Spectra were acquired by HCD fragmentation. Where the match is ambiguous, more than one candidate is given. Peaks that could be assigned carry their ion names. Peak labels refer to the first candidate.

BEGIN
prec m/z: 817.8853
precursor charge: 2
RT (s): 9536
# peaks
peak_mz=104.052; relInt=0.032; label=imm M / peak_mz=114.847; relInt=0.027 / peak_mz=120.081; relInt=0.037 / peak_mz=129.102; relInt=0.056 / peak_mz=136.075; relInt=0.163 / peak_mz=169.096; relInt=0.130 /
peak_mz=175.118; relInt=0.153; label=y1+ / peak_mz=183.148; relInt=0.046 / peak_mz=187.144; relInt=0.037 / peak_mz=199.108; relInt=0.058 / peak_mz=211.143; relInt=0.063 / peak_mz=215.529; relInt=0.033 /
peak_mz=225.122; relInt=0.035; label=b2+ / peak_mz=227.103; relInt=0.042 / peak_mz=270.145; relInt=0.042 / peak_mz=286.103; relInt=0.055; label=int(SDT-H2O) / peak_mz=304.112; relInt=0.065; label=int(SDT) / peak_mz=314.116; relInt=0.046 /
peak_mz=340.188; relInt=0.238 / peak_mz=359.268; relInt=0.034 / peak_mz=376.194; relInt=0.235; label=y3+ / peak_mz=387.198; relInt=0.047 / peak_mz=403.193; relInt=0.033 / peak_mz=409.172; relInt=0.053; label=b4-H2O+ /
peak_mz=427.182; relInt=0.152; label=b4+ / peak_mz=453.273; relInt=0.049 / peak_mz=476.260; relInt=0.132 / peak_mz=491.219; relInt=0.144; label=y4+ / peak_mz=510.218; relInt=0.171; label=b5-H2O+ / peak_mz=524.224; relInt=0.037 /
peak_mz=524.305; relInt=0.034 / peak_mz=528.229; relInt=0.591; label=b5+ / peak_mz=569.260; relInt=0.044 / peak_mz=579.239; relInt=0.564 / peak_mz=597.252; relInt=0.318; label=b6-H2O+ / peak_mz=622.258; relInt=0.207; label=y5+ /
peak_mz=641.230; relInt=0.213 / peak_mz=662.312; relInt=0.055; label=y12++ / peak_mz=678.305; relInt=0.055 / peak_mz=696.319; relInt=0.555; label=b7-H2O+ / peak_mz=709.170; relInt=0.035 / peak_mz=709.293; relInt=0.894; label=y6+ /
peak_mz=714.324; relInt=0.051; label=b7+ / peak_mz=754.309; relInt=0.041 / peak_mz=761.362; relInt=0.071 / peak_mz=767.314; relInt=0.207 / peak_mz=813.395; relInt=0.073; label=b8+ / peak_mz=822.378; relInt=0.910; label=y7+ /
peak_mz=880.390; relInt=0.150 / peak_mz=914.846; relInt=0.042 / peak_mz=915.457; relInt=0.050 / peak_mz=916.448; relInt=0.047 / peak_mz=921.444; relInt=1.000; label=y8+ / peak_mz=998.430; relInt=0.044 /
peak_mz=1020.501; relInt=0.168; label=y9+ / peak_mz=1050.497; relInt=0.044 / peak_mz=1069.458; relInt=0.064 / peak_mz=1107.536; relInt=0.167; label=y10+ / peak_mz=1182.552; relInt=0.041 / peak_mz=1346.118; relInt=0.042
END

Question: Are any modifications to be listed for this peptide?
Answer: Yes, this peptide carries cyclisation to pyroglutamate on the N-terminus.

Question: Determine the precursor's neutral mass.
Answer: It comes to 1633.756 Da, via (m/z − 1.00728) × 2.

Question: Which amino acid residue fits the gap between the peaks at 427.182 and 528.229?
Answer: Here the gap is 101.047, a match for threonine (T) with its residue mass of 101.048.

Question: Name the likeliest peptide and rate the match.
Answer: (-17.03)-QISDTSVVLSMDNSR
Assignment confidence: high, 99%
Alternative assignments: none

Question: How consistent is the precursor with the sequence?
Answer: The error is -3.5 ppm relative to the theoretical m/z of 817.8882.

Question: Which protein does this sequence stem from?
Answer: Keratin, type II cytoskeletal 7 (KRT7, P08729), residues 239 to 253; the same sequence is also encoded elsewhere (other genes: 1).

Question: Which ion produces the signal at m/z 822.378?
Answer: m/z: 822.378 | Ion: y7+ | Description: the last 7 residues (LSMDNSR), charge 1+